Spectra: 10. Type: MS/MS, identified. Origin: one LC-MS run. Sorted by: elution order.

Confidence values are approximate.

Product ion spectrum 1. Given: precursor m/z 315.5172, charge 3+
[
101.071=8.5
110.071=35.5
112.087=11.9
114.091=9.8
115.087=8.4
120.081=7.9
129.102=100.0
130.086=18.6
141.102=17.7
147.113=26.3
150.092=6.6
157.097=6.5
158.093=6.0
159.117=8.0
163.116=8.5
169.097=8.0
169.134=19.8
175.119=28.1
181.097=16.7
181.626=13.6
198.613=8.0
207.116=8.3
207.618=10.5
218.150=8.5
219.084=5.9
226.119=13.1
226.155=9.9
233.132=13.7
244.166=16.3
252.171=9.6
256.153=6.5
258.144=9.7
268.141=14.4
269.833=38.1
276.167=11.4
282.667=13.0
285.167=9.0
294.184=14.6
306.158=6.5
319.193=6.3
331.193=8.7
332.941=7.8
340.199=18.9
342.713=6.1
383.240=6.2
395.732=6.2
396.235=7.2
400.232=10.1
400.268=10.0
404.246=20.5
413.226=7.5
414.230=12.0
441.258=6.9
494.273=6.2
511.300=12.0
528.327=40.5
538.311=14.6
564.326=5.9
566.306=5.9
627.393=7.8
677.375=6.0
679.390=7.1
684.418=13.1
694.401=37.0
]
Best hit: M[Oxidation]LGVQRPK
ID confidence: 0.99
Peak identities: Q immonium (101.07), R-NH3 immonium (112.09), y1-H2O+ (129.10), y1-NH3+ (130.09), y1+ (147.11), y2-H2O+ (226.16), a2+ (233.13), y2+ (244.17), y4-NH3++ (256.15), p-CH4SO+++ (294.18), y6++ (342.71), y3-NH3+ (383.24), y3+ (400.27), int GVQR (441.26), y4-NH3+ (511.30), y4+ (528.33), y5+ (627.39), y6+ (684.42)

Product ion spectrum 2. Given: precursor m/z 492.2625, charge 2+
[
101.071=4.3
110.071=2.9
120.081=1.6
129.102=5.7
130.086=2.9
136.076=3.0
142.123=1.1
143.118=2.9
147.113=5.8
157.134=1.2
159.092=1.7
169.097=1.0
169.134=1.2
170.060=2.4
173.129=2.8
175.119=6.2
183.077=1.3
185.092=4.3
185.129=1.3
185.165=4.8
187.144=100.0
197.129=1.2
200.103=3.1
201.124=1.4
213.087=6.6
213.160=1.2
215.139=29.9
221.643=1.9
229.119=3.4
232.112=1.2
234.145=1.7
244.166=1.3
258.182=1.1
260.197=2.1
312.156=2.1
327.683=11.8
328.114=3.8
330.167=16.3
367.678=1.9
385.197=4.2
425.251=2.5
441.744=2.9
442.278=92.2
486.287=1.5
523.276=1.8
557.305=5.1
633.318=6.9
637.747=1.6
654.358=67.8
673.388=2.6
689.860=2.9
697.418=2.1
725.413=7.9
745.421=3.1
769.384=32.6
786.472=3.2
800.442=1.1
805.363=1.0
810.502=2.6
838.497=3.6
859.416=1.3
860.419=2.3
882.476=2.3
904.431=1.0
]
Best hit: TLDPDPAVR
ID confidence: 0.99
Peak identities: int PA (169.10), y1+ (175.12), int DP-CO (185.09), a2+ (187.14), b2-H2O+ (197.13), int LD-CO (201.12), int DP (213.09), b2+ (215.14), y4++ (221.64), int LD (229.12), b3-H2O+ (312.16), y6++ (327.68), int DPD (328.11), b3+ (330.17), y7++ (385.20), y4-NH3+ (425.25), y4+ (442.28), y5+ (557.31), y6+ (654.36), y7+ (769.38), y8+ (882.48)

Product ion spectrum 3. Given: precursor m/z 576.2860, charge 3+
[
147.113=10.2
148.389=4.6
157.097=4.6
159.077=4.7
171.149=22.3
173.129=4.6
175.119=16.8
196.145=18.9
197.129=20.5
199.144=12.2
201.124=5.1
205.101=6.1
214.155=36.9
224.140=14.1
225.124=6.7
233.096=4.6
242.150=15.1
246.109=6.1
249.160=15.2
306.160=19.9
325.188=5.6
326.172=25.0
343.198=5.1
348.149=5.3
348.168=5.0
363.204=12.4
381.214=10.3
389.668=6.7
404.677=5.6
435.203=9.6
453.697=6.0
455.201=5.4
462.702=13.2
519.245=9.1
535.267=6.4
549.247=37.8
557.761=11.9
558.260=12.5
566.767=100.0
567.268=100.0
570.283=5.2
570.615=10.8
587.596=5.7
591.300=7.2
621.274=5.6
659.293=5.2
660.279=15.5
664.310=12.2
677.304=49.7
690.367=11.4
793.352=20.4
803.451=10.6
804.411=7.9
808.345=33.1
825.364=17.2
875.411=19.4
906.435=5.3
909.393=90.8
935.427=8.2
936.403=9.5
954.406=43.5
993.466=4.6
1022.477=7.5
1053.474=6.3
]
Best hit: HFSHEGTQLVEESVK
ID confidence: 0.90
Peak identities: y1+ (147.11), b4-H2O++ (246.11), b6++ (348.15), b7-H2O++ (389.67), b8-H2O++ (453.70), b8++ (462.70), b9++ (519.25), p-H2O+++ (570.28), p-NH3+++ (570.62), y5+ (591.30), y6+ (690.37), y7+ (803.45)

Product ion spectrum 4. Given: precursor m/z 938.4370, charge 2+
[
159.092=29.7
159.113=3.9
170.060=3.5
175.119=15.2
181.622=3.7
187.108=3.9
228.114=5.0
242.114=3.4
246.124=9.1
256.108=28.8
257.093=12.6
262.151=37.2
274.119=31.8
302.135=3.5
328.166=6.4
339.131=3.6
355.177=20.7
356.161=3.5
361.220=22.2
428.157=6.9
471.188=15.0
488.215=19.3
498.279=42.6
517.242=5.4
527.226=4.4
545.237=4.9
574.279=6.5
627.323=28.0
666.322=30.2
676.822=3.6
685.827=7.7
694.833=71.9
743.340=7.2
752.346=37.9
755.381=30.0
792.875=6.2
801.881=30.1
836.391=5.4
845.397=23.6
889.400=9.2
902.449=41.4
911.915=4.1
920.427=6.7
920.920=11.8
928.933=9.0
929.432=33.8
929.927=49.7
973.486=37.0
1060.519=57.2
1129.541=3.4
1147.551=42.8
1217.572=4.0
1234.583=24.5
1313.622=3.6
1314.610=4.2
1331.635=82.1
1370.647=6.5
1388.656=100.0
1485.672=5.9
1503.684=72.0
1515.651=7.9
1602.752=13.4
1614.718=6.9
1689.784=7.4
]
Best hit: WSVDGPSSSAFQEHVSR
ID confidence: 0.99
Peak identities: W immonium (159.09), int SV-CO (159.11), y1+ (175.12), int SV (187.11), int GPS (242.11), a2+ (246.12), b2-H2O+ (256.11), y2+ (262.15), b2+ (274.12), int SVD (302.14), b3-H2O+ (355.18), y3+ (361.22), b4+ (488.22), y4+ (498.28), a5+ (517.24), b5-H2O+ (527.23), b5+ (545.24), y10++ (574.28), y5+ (627.32), y12++ (666.32), y13-H2O++ (685.83), y13++ (694.83), y14-H2O++ (743.34), y14++ (752.35), y6+ (755.38), y15-H2O++ (792.88), y15++ (801.88), y16-H2O++ (836.39), y16++ (845.40), y7+ (902.45), p-H2O++ (929.43), p-NH3++ (929.93), y8+ (973.49), y9+ (1060.52), y10-H2O+ (1129.54), y10+ (1147.55), y11+ (1234.58), y12-H2O+ (1313.62), y12-NH3+ (1314.61), y12+ (1331.64), y13-H2O+ (1370.65), y13+ (1388.66), y14-H2O+ (1485.67), y14+ (1503.68), b14+ (1515.65), y15+ (1602.75), b15+ (1614.72), y16+ (1689.78)

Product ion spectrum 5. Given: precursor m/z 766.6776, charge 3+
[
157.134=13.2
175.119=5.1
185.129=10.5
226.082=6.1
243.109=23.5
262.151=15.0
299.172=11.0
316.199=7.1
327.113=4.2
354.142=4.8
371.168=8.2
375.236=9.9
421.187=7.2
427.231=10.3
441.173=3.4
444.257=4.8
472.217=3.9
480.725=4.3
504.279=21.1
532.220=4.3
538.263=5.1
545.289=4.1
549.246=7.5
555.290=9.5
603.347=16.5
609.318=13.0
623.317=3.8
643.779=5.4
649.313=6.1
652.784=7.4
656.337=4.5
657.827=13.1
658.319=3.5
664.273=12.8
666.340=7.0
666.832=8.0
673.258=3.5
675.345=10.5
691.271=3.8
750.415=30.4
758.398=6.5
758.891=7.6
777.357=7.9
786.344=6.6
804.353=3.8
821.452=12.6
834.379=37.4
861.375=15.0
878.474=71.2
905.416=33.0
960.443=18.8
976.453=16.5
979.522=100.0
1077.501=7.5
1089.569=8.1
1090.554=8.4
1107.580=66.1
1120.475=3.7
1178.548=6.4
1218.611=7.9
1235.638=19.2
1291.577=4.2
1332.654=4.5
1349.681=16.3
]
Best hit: DSHTYSIGVC[Carbamidomethyl]TTAAGLDQGGC[Carbamidomethyl]K
ID confidence: 0.99
Peak identities: int QGG (243.11), y4+ (421.19), b4+ (441.17), b9++ (480.73), y5-NH3+ (532.22), y5+ (549.25), b12-H2O++ (652.78), y6+ (664.27), b6-H2O+ (673.26), b6+ (691.27), y7+ (777.36), b7-H2O+ (786.34), b7+ (804.35), y8+ (834.38), b8+ (861.38), y9+ (905.42), b9+ (960.44), y10+ (976.45), y11+ (1077.50), b10+ (1120.48), y12+ (1178.55)
Likely also present: AINQQTGAFVEISR (2+), giving y1+ (175.12), b2+ (185.13), y2+ (262.15), b3+ (299.17), y3+ (375.24), b4+ (427.23), y4+ (504.28), b5+ (555.29), y5+ (603.35), b6+ (656.34), y6+ (750.42), y7+ (821.45), y8+ (878.47), y9+ (979.52), y10+ (1107.58), y11+ (1235.64), y12+ (1349.68)

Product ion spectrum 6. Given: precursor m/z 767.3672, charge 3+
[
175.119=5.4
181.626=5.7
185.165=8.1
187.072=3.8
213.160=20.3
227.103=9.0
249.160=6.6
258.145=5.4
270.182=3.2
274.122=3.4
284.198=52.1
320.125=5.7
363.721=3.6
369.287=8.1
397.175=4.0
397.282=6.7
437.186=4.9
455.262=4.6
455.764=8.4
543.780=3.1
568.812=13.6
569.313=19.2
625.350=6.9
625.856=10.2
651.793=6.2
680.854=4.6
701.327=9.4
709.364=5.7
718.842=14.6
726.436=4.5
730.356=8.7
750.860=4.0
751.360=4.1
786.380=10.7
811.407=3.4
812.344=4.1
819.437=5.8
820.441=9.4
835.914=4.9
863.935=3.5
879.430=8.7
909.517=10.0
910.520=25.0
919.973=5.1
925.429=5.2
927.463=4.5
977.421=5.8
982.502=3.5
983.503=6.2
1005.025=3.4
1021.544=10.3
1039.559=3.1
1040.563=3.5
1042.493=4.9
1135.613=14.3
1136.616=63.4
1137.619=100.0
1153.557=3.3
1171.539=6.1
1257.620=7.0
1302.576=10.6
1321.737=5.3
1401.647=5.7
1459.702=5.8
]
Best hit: EGLDQSVAVVMEDSSQHEALR
ID confidence: 0.90
Peak identities: y1+ (175.12), b2+ (187.07), b4-H2O+ (397.18), y11++ (651.79), y12++ (701.33), y13++ (750.86), y13++ isotope (751.36), y14++ (786.38), y15++ (835.91), y16++ (879.43), y8+ (927.46), y9+ (1042.49), y10+ (1171.54), y11+ (1302.58), y12+ (1401.65)
Likely also present: VLALPEPSPAAPTLR (2+), giving b2+ (213.16), b3+ (284.20), b4+ (397.28), y9+ (909.52), y11+ (1135.61)

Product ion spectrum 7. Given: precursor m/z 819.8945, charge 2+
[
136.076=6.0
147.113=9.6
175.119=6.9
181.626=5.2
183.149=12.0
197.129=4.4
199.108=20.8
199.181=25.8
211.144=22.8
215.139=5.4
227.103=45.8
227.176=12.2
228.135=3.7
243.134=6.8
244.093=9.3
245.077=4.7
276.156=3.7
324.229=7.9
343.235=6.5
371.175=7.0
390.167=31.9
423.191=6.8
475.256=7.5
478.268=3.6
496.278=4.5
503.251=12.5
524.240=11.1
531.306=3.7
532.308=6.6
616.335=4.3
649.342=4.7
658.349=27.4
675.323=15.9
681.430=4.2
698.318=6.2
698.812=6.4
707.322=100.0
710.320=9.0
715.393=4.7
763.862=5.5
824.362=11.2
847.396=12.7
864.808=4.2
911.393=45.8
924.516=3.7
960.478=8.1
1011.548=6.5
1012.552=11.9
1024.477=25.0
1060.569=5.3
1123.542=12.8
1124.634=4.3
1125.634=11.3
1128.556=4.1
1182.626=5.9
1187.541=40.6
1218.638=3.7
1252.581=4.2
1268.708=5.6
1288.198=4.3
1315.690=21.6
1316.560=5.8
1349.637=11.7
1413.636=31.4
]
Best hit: LPEYSSEEIMRER
ID confidence: 0.90
Peak identities: Y immonium (136.08), y1+ (175.12), a2+ (183.15), b2+ (211.14), a4+ (475.26), b4+ (503.25)
Likely also present: ELATVLSDQPGLLGPK (2+), giving y1+ (147.11), b2+ (243.13), y7+ (681.43), y9+ (924.52), y10+ (1011.55), y11+ (1124.63)

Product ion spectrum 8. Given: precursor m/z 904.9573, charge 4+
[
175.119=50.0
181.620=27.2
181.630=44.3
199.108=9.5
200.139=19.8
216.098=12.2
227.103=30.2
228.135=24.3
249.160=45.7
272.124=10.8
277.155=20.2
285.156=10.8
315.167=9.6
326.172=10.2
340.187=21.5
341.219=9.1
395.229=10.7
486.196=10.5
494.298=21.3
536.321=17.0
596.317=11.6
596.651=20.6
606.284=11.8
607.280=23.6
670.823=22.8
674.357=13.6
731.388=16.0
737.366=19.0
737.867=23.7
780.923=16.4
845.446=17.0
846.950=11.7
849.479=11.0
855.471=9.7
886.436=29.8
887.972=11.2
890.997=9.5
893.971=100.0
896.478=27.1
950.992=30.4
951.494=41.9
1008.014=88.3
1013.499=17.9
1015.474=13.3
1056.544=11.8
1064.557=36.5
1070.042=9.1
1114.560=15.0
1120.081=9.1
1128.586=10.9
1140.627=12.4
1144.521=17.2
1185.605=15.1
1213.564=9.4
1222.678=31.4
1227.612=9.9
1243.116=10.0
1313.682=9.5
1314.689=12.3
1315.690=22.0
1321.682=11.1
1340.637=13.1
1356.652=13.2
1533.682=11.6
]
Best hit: YLPEIMNDGLTNQINNPEVEVDITRPDTFIR
ID confidence: 0.90
Peak identities: y1+ (175.12), int PE-CO (199.11), int IN-CO (200.14), int TN (216.10), int PE (227.10), int IN (228.14), a2+ (249.16), b2+ (277.16), int PEV (326.17), int LPE (340.19), y4+ (536.32), y15+++ (596.32), y15+++ isotope (596.65), y12++ (731.39), y13++ (780.92), y14++ (845.45), y15++ (893.97), y16++ (950.99), y16++ isotope (951.49), y17++ (1008.01), y18++ (1064.56), y19-NH3++ (1120.08), y19++ (1128.59), y20++ (1185.61), y21-NH3++ (1227.61), y11-NH3+ (1315.69)

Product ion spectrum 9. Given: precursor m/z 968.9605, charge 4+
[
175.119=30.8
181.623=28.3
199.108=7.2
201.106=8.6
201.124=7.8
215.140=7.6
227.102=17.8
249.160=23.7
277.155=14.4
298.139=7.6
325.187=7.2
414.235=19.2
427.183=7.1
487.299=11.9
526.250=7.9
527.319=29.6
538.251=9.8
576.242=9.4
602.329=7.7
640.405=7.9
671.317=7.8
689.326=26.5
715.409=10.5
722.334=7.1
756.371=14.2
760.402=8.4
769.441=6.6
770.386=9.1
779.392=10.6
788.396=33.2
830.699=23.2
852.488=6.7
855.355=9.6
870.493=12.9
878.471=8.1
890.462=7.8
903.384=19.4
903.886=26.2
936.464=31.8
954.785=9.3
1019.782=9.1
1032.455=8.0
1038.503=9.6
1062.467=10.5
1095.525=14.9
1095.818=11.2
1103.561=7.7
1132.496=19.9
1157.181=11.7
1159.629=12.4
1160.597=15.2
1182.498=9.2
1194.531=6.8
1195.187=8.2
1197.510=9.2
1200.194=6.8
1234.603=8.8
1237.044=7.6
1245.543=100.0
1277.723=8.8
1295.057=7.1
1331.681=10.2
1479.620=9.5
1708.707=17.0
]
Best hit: LTQAIIETPESTVPEAEVEDDEGWMSHVLQFEDK
ID confidence: 0.90
Peak identities: b2+ (215.14), int PEA (298.14), b3-H2O+ (325.19), b4+ (414.24), int PEAE (427.18), int PEAEV (526.25), b5+ (527.32), y4+ (538.25), b6+ (640.41), b7+ (769.44), y6+ (779.39), y21+++ (830.70), b8-H2O+ (852.49), b8+ (870.49), y7+ (878.47), y17++ (1032.46), y19++ (1132.50), y21++ (1245.54)

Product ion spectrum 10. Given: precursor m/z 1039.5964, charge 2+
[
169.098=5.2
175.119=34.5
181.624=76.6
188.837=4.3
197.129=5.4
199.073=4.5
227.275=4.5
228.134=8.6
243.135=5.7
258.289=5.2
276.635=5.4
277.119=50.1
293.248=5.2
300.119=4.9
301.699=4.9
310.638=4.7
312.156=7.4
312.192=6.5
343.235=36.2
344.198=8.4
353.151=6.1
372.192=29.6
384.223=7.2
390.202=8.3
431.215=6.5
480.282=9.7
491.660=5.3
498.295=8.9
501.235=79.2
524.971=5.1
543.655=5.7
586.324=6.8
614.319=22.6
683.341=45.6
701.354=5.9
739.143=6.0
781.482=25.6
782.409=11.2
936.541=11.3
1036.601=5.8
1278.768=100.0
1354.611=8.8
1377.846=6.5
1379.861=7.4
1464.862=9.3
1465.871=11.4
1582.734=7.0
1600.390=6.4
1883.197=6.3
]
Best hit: [Gln->pyro-Glu]-QLFEISVPLTSVPELVPVK
ID confidence: 0.90
Peak identities: a2+ (197.13), int EI (243.14), int FE (277.12), int PLT (312.19), y3+ (343.24), a3+ (344.20), b3+ (372.19), int LFE (390.20), int PLTSV (498.30), b4+ (501.24), a5+ (586.32), b5+ (614.32), b6-H2O+ (683.34), b6+ (701.35), y7+ (781.48), b7-H2O+ (782.41), y12+ (1278.77), y13+ (1377.85), y14+ (1464.86), y14+ isotope (1465.87)

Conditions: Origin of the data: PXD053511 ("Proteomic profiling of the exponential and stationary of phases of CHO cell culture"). Biological source: Cricetulus griseus. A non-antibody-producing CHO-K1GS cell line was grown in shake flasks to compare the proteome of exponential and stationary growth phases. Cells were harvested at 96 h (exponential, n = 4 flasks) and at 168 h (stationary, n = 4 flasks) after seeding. Cells treated briefly with cycloheximide, pelleted, RIPA lysis with sonication, semi-automated SP3 tryptic digestion; nano-LC C18 (50 cm PepMap) 140 min gradient, Orbitrap Eclipse positive-mode DDA with HCD, Orbitrap MS2. Sample details: strain: CHO-K1GS (non-antibody producing); material: cell pellet; medium: CD FortiCHO with 4 mM L-glutamine; treatment: cycloheximide before harvest; dose: 100 µg/ml for 5 min; time: 96 h (exponential phase). The proteins were cleaved with trypsin. Fragmentation by HCD; spectra measured on Orbitrap Eclipse.